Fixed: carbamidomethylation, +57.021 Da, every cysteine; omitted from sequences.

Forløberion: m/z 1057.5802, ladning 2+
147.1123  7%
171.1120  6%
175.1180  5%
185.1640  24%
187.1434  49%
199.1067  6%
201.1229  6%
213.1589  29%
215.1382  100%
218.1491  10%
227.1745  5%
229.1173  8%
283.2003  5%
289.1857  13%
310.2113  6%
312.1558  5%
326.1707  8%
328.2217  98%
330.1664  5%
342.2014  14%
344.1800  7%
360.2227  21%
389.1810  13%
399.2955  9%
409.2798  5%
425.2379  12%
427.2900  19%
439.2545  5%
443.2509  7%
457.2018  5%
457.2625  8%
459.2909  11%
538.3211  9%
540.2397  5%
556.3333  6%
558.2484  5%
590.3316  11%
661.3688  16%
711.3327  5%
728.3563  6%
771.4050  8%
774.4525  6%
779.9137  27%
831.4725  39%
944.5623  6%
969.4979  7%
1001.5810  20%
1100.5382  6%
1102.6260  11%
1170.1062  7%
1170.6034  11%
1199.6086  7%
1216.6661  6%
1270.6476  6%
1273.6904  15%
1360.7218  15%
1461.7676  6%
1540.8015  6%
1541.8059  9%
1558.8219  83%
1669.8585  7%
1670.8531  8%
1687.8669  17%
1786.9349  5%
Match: TILVEPTSGNTGIGLAMVAAAK
Match confidence: very high
Next best: none close
PTMs: none
Elemental formula: C92H160N24O30S
Error: +0.3 ppm
Matched intensity: 87%
Backbone bonds with an ion: 20 of 21
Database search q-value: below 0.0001
Source protein: Tryptophan synthase beta chain-like PALP domain-containing protein (PTTT1_LOCUS30265, A0A8J9T8I4)
Protein positions: 78-99
Observed mass: 2113.146 Da
Order not shown by the fragments: T1-I2
Interpreted peaks: 147.1123: y(1) | 171.1120: internal GI | 185.1640: internal LV-CO | 187.1434: a(2) | 199.1067: internal PT | 201.1229: y(2)-NH3 | 213.1589: internal LV | 215.1382: b(2) | 218.1491: y(2) | 227.1745: internal IL | 229.1173: internal VE | 289.1857: y(3) | 310.2113: b(3)-H2O | 326.1707: internal VEP | 328.2217: b(3) | 342.2014: internal LVE | 360.2227: y(4) | 399.2955: a(4) | 409.2798: b(4)-H2O | 427.2900: b(4) | 439.2545: internal LVEP | 457.2018: internal PTSGN | 459.2909: y(5) | 538.3211: b(5)-H2O | 556.3333: b(5) | 558.2484: internal PTSGNT | 590.3316: y(6) | 661.3688: y(7) | 771.4050: y(17)-NH3++ | 774.4525: y(8) | 779.9137: y(17)++ | 831.4725: y(9) | 944.5623: y(10) | 1001.5810: y(11) | 1102.6260: y(12) | 1170.6034: b(12) | 1216.6661: y(13) | 1273.6904: y(14) | 1360.7218: y(15) | 1461.7676: y(16) | 1540.8015: y(17)-H2O | 1541.8059: y(17)-NH3 | 1558.8219: y(17) | 1669.8585: y(18)-H2O | 1670.8531: y(18)-H2O isotope | 1687.8669: y(18) | 1786.9349: y(19)

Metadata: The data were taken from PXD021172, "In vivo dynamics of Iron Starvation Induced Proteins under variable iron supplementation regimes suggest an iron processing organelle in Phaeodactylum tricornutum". Sample from Phaeodactylum tricornutum. Sample details: material: cells. The peptides come from proteins digested with trypsin. The peptides were measured on Q Exactive Plus.